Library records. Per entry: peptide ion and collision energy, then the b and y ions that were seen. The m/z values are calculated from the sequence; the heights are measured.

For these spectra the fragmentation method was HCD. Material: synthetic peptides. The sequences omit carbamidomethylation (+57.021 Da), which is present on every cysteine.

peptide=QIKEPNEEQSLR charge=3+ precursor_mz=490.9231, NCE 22
[
> (175.119 | 95) = y1
> (188.121 | 6) = y3^2
> (242.150 | 65) = b2
> (252.150 | 90) = y4^2
> (288.203 | 79) = y2
> (316.672 | 52) = y5^2
> (355.695 | 35) = b6^2
> (375.235 | 480) = y3
> (381.193 | 60) = y6^2
> (420.217 | 73) = b7^2
> (438.215 | 6) = y7^2
> (486.741 | 149) = y8^2
> (499.287 | 28) = b4
> (503.294 | 1000) = y4
> (548.767 | 22) = b9^2
> (551.262 | 18) = y9^2
> (596.340 | 11) = b5
> (615.310 | 527) = y10^2
> (632.336 | 393) = y5
> (671.852 | 92) = y11^2
> (710.383 | 18) = b6
> (761.379 | 156) = y6
> (839.426 | 15) = b7
> (875.422 | 9) = y7
> (968.468 | 12) = b8
> (972.474 | 23) = y8
> (1101.517 | 5) = y9
]

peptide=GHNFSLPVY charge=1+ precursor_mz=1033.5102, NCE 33
[
> (182.081 | 16) = y1
> (195.088 | 909) = b2
> (281.150 | 51) = y2
> (309.131 | 1000) = b3
> (378.202 | 312) = y3
> (456.199 | 648) = b4
> (543.231 | 670) = b5
> (656.315 | 920) = b6
> (852.436 | 51) = b8
]

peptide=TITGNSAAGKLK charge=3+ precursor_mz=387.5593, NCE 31
[
> (147.113 | 237) = y1
> (215.139 | 361) = b2
> (258.679 | 55) = y5^2
> (260.197 | 304) = y2
> (316.187 | 22) = b3
> (337.713 | 57) = y7^2
> (388.292 | 73) = y3
> (394.735 | 85) = y8^2
> (423.246 | 97) = y9^2
> (445.313 | 500) = y4
> (473.769 | 146) = y10^2
> (516.350 | 1000) = y5
> (574.283 | 25) = b6
> (587.388 | 573) = y6
> (674.420 | 521) = y7
> (788.462 | 277) = y8
> (845.484 | 207) = y9
> (946.532 | 29) = y10
]

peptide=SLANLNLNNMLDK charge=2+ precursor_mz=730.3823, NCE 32
[
> (147.113 | 183) = y1
> (201.123 | 1000) = b2
> (262.140 | 314) = y2
> (272.160 | 271) = b3
> (375.224 | 237) = y3
> (386.203 | 217) = b4
> (499.287 | 164) = b5
> (506.264 | 177) = y4
> (537.784 | 20) = y9^2
> (620.307 | 190) = y5
> (726.414 | 33) = b7
> (734.350 | 506) = y6
> (847.434 | 468) = y7
> (961.477 | 935) = y8
> (1074.561 | 305) = y9
> (1085.541 | 39) = b10
> (1188.604 | 295) = y10
> (1259.641 | 283) = y11
]

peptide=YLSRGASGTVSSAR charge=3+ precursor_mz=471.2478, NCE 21
[
> (175.119 | 5) = y1
> (210.614 | 27) = y4^2
> (246.156 | 35) = y2
> (260.148 | 100) = y5^2
> (260.648 | 29) = b4^2
> (277.155 | 136) = b2
> (310.672 | 47) = y6^2
> (324.677 | 20) = b6^2
> (333.188 | 154) = y3
> (339.182 | 16) = y7^2
> (368.193 | 17) = b7^2
> (382.698 | 17) = y8^2
> (396.704 | 30) = b8^2
> (420.220 | 951) = y4
> (447.227 | 135) = b9^2
> (496.762 | 61) = b10^2
> (519.289 | 313) = y5
> (520.288 | 62) = b4
> (540.278 | 46) = b11^2
> (568.294 | 1000) = y12^2
> (620.336 | 56) = y6
> (624.836 | 225) = y13^2
> (648.346 | 46) = b6
> (677.358 | 41) = y7
> (735.378 | 49) = b7
> (764.390 | 26) = y8
> (792.400 | 100) = b8
> (893.448 | 302) = b9
> (992.516 | 28) = b10
]

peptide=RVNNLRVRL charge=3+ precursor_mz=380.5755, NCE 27
[
> (132.102 | 774) = y1
> (185.614 | 18) = b3^2
> (194.139 | 31) = y3^2
> (242.635 | 57) = b4^2
> (256.177 | 239) = b2
> (272.190 | 73) = y4^2
> (288.203 | 192) = y2
> (299.177 | 26) = b5^2
> (328.732 | 123) = y5^2
> (370.220 | 594) = b3
> (377.228 | 596) = b6^2
> (385.753 | 78) = y6^2
> (387.271 | 1000) = y3
> (426.762 | 175) = b7^2
> (442.775 | 331) = y7^2
> (492.309 | 856) = y8^2
> (504.812 | 31) = b8^2
> (597.347 | 175) = b5
]

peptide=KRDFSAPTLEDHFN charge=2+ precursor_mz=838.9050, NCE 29
[
> (133.061 | 51) = y1
> (280.129 | 90) = y2
> (285.203 | 46) = b2
> (400.230 | 71) = b3
> (417.188 | 305) = y3
> (532.215 | 189) = y4
> (573.301 | 46) = b10^2
> (630.815 | 134) = b11^2
> (661.258 | 77) = y5
> (699.344 | 1000) = b12^2
> (705.368 | 289) = b6
> (772.878 | 938) = b13^2
> (972.442 | 177) = y8
> (1016.552 | 77) = b9
> (1130.511 | 58) = y10
> (1145.595 | 238) = b10
> (1260.622 | 432) = b11
]

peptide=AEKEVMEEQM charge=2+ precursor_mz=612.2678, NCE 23
[
> (150.058 | 677) = y1
> (201.087 | 274) = b2
> (278.117 | 638) = y2
> (329.182 | 113) = b3
> (407.159 | 351) = y3
> (409.192 | 94) = b7^2
> (458.225 | 225) = b4
> (473.713 | 448) = b8^2
> (512.228 | 13) = y8^2
> (536.202 | 293) = y4
> (537.742 | 609) = b9^2
> (557.293 | 1000) = b5
> (576.749 | 21) = y9^2
> (667.243 | 502) = y5
> (688.333 | 889) = b6
> (766.311 | 64) = y6
> (817.376 | 834) = b7
> (895.354 | 77) = y7
> (946.419 | 844) = b8
> (1023.449 | 279) = y8
> (1074.477 | 599) = b9
> (1152.491 | 20) = y9
]

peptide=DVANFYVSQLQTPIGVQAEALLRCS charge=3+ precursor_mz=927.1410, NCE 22
[
> (266.081 | 548) = y2
> (286.140 | 166) = b3
> (422.182 | 583) = y3
> (535.266 | 198) = y4
> (547.251 | 440) = b5
> (648.350 | 265) = y5
> (707.380 | 1000) = y13^2
> (710.314 | 198) = b6
> (719.387 | 429) = y6
> (757.903 | 545) = y14^2
> (809.383 | 675) = b7
> (821.933 | 179) = y15^2
> (919.467 | 508) = y8
> (986.020 | 436) = y18^2
> (1047.525 | 443) = y9
> (1203.615 | 238) = y11
> (1366.664 | 222) = b12
]

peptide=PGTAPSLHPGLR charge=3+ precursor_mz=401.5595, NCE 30
[
> (155.081 | 110) = b2
> (175.119 | 86) = y1
> (221.642 | 70) = y4^2
> (256.129 | 83) = b3
> (288.203 | 12) = y2
> (290.172 | 79) = y5^2
> (327.166 | 92) = b4
> (345.224 | 61) = y3
> (346.714 | 36) = y6^2
> (390.230 | 57) = y7^2
> (424.219 | 4) = b5
> (438.756 | 458) = y8^2
> (442.277 | 1000) = y4
> (474.275 | 79) = y9^2
> (511.251 | 31) = b6
> (524.799 | 6) = y10^2
> (553.309 | 53) = y11^2
> (579.336 | 219) = y5
> (624.335 | 36) = b7
> (692.420 | 54) = y6
> (779.452 | 136) = y7
> (876.505 | 262) = y8
> (947.542 | 25) = y9
]

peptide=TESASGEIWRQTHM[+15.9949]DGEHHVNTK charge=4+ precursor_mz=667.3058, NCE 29
[
> (147.113 | 33) = y1
> (231.098 | 439) = b2
> (248.160 | 28) = y2
> (318.130 | 54) = b3
> (362.203 | 47) = y3
> (368.198 | 20) = y6^2
> (461.272 | 21) = y4
> (598.331 | 32) = y5
> (631.292 | 29) = y15^3
> (660.791 | 26) = y11^2
> (731.008 | 81) = y18^3
> (735.390 | 23) = y6
> (760.019 | 209) = y19^3
> (783.698 | 149) = y20^3
> (812.708 | 1000) = y21^3
> (853.395 | 20) = y14^2
> (855.723 | 64) = y22^3
> (921.454 | 46) = y8
> (946.434 | 24) = y15^2
> (1002.977 | 23) = y16^2
> (1036.481 | 15) = y9
> (1096.009 | 23) = y18^2
> (1139.525 | 24) = y19^2
> (1183.516 | 14) = y10
]